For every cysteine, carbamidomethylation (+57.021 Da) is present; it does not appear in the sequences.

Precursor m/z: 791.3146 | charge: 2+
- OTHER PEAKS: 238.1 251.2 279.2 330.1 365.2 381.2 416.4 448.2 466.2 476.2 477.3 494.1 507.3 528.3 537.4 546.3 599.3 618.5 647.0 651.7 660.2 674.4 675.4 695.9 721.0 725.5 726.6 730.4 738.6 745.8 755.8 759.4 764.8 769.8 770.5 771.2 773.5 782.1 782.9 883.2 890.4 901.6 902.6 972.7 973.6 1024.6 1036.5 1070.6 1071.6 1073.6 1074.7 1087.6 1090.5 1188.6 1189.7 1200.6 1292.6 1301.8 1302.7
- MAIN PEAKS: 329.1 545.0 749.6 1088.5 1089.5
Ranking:
* ECGFPTCMAFSM(ox)K, 0.98
Calculated mass: 1580.6132 Da; Neutral mass: 1580.615 Da; Order not shown by the fragments: E1-C2, G3-F4, P5-T6, S11-K13
Ions assigned: b3-18 at 329.1; y3 at 381.2; a4 at 466.2; b4-18 at 476.2; b4-18 13C at 477.3; b4 at 494.1; y4 at 528.3; y9^2 at 545.0; y5 at 599.3; b6-18 at 674.4; b6-18 13C at 675.4; y6 at 730.4; prec-18^2 at 782.1; y7 at 890.4; b9-18 at 1036.5; y9 at 1088.5; y9 13C at 1089.5; y11 at 1292.6

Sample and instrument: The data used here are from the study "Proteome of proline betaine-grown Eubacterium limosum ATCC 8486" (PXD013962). organism=Eubacterium limosum. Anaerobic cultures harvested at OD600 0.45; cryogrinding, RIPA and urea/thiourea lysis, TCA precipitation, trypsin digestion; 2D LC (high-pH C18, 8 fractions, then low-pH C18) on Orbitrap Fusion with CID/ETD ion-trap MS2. The sample was digested using trypsin. Instrument for these spectra: Orbitrap Fusion. Fragment masses are of low resolution, good to about 0.5 m/z.